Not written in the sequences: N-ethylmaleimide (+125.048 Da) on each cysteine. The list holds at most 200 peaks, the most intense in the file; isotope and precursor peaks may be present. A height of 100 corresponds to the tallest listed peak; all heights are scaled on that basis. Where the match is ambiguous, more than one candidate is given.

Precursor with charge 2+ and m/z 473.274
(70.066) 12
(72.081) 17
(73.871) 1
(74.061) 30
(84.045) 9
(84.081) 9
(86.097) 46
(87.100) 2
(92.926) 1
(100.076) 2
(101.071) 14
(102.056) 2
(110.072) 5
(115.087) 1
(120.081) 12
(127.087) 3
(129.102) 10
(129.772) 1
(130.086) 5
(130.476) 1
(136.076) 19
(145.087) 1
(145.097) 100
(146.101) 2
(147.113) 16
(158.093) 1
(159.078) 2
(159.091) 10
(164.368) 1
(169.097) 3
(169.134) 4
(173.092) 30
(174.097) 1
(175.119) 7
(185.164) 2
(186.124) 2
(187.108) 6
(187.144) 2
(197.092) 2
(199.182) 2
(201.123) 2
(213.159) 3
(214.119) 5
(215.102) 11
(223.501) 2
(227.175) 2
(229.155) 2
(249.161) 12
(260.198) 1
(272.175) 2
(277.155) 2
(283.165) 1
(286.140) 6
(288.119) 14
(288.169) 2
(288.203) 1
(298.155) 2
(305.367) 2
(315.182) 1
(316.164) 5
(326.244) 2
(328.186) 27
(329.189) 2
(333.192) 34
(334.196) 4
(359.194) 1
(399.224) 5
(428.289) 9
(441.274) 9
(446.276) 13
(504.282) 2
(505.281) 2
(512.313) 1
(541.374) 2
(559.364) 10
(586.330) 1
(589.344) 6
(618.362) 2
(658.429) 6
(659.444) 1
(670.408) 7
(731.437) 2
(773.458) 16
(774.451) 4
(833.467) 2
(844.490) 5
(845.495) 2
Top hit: TADVLLWK
Probability: 99%
Elemental formula: C45H72N10O12; Monoisotopic mass: 944.5331 Da; Residues whose order the peaks leave open: none
Fragment annotation:
V immonium 72.08
a(1) 74.06
K-NH3 immonium 84.08
L/I immonium 86.10
L/I immonium iso1 87.10
y(1)-H2O 129.10
y(1)-NH3 130.09
a(2) 145.10
a(2) iso1 146.10
y(1) 147.11
W immonium 159.09
b(2) 173.09
b(2) iso1 174.10
int(VL-CO) 185.16
int(DV-CO) 187.11
int(LL-CO) 199.18
int(VL) 213.16
int(DV) 215.10
int(LL) 227.18
int(ADV) 286.14
b(3) 288.12
y(2)-H2O 315.18
y(2)-NH3 316.16
int(VLL) 326.24
int(DVL) 328.19
int(DVL) iso1 329.19
y(2) 333.19
y(2) iso1 334.20
int(ADVL) 399.22
int(DVLL) 441.27
y(3) 446.28
y(4) 559.36
y(5) 658.43
y(6) 773.46
y(7) 844.49
y(7) iso1 845.50

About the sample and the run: Digested with trypsin. Peptides were fragmented with HCD and the spectra were recorded on Q Exactive HF.